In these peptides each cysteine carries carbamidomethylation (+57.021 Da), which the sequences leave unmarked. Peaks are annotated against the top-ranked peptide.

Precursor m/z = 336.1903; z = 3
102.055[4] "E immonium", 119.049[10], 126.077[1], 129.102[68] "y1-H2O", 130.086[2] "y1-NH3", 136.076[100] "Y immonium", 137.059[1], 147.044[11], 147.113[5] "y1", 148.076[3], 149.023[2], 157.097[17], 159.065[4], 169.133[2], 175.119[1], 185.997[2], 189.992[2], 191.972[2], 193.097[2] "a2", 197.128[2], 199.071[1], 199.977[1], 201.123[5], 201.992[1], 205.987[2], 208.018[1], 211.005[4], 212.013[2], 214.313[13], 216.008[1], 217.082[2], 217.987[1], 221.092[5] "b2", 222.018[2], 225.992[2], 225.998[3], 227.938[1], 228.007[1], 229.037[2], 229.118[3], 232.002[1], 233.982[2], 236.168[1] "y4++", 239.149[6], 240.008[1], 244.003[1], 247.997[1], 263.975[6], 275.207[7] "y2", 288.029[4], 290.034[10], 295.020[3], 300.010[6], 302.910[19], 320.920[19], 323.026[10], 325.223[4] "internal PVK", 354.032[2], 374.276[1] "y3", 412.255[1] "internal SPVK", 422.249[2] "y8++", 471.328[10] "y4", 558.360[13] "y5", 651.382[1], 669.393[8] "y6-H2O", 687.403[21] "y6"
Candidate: YGVESPVKK [almost certain, 99%]
Chemical formula: C46H75N11O14 | Error: -0.4 ppm | Backbone bonds with an ion: 8 of 8 | Protein match: Argininosuccinate synthase (argG, P77973) | Protein's organism: Synechocystis sp. | Observed mass: 1005.549 Da

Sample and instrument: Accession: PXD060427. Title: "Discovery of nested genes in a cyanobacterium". The sample originates from Synechocystis sp. PCC 6803. Proteins were digested with trypsin. Note that the instrument was Q Exactive HF. These are deconvoluted peaks, so an ion of higher charge, the precursor included, can appear at its 1+ m/z.